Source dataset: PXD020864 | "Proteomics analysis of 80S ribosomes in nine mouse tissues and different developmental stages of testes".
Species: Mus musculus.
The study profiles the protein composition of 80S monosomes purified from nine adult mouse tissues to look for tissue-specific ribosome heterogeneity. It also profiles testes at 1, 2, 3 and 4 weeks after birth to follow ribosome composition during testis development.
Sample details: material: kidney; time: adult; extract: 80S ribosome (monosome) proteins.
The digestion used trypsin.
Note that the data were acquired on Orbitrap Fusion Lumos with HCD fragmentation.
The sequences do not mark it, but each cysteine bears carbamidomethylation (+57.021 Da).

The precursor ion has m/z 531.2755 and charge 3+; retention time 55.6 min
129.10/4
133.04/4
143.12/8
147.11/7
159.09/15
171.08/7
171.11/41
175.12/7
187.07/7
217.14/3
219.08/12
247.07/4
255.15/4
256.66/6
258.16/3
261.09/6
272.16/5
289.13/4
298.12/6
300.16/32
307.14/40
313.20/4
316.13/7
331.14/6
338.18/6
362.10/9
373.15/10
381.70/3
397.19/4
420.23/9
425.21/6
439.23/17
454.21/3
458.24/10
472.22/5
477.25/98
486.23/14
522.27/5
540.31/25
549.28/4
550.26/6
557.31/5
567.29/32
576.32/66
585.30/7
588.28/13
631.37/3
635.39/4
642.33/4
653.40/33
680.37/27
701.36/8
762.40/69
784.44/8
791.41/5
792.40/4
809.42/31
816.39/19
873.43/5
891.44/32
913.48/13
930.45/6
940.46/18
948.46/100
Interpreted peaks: none
Possible peptides: unidentified